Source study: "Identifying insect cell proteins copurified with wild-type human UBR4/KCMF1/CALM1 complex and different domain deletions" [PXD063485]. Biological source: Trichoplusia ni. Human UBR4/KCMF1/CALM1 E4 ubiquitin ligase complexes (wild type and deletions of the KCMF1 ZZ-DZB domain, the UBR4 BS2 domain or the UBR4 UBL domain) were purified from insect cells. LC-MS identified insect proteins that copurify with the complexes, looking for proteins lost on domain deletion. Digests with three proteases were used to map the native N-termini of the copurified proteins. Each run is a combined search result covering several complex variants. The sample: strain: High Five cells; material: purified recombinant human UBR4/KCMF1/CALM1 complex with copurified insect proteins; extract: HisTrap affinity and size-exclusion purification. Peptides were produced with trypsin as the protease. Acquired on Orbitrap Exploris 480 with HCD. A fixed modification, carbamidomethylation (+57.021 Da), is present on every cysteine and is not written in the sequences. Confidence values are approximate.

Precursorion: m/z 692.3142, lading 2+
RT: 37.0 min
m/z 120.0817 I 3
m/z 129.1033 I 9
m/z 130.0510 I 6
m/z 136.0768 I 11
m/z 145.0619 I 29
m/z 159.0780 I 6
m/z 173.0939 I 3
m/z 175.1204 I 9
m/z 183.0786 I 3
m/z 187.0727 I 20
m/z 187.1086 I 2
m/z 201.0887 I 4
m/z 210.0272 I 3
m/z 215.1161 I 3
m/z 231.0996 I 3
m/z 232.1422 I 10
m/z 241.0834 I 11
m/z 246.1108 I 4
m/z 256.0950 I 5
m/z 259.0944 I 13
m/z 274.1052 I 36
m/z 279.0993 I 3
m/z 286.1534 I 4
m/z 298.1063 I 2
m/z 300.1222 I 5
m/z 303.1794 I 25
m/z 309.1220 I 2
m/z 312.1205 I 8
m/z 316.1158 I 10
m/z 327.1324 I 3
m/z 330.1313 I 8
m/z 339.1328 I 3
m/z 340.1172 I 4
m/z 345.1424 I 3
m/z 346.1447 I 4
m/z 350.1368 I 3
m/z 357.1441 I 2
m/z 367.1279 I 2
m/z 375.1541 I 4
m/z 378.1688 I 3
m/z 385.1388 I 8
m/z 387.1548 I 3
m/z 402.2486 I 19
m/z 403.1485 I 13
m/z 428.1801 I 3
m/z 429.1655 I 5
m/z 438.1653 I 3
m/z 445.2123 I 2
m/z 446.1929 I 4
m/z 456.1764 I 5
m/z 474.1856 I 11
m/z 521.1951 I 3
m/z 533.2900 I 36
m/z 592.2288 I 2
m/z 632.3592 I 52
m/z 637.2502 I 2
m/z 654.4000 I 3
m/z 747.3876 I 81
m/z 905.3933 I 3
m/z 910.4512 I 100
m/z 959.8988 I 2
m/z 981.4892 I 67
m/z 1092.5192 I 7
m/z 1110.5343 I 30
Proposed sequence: SGEEAYDVMVAGR
Chance of being right: 99%
Alternatives: n/a
Formula: C57H90N16O22S | Calculated monoisotopic mass: 1382.6136 Da | Precursor error: +0.2 ppm | Protein: Kinesin-like protein KIF20B isoform X1 (LOC113499871, A0A7E5W7P1) | Organism: Trichoplusia ni | Precursor neutral mass: 1382.614 Da | Order not fixed by the main ion series: S1-G2
Peak identities:
y1 175.1204
y2 232.1422
y3 303.1794
y4 402.2486
y5 533.2900
y6 632.3592
y7 747.3876
y8 910.4512
y9 981.4892
y10 1110.5343
b2 145.0619
b3 274.1052
b4 403.1485
b5 474.1856
b6 637.2502
y2-NH3 215.1161
y3-NH3 286.1534
y10-H2O 1092.5192
b3-H2O 256.0950
b4-H2O 385.1388
b5-H2O 456.1764
a3 246.1108
a4 375.1541
a5 446.1929
internal GE-CO 159.0780
internal EA-CO 173.0939
internal EA-H2O 183.0786
internal GE 187.0727
internal EA 201.0887
internal EE-CO 231.0996
internal EE-H2O 241.0834
internal EE 259.0944
internal YD 279.0993
internal GEE-H2O 298.1063
internal EEA-H2O 312.1205
internal GEE 316.1158
internal EEA 330.1313
internal DVM 346.1447
internal AYD 350.1368
internal YDV 378.1688
internal GEEA 387.1548
internal DVMV 445.2123
imm(Y) 136.0768